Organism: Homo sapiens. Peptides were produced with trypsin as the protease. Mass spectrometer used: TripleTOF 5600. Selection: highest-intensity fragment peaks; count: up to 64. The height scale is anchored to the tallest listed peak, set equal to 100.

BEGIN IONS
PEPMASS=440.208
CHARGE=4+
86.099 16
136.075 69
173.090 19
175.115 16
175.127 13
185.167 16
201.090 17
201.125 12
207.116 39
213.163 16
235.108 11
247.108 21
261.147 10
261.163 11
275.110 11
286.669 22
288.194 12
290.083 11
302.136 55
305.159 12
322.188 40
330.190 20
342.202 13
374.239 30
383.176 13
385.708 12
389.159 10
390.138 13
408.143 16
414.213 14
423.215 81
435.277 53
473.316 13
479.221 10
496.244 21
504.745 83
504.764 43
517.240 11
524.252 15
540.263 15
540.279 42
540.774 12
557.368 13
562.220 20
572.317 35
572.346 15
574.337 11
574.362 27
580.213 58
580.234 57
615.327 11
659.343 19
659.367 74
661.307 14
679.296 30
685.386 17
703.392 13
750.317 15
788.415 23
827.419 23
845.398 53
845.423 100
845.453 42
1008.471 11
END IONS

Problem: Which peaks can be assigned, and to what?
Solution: 322.188 is y2, 435.277 is y3, 286.669 is y4 2+, 659.367 is y5, 330.190 is y5 2+, 788.415 is y6, 845.423 is y7, 423.215 is y7 2+, 1008.471 is y8, 504.745 is y8 2+, 540.263 is y9 2+, 173.090 is b2, 302.136 is b3, 580.234 is b5, 679.296 is b6, 750.317 is b7, 305.159 is y2-NH3, 385.708 is y6-H2O 2+, 827.419 is y7-H2O, 414.213 is y7-H2O 2+, 496.244 is y8-NH3 2+, 562.220 is b5-H2O, 235.108 is int AY, 408.143 is int EYD, 86.099 is imm. L/I, 136.075 is imm. Y

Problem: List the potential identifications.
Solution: {"TAEYDVAYGESHLFR": "very strong"}

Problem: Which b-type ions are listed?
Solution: b2, b3, b5, b6 and b7.

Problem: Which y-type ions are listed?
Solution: y2, y3, y4, y5, y6, y7, y8 and y9.

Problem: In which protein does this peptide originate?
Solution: Collagen alpha-1(VI) chain (COL6A1, P12109), residues 991 to 1005.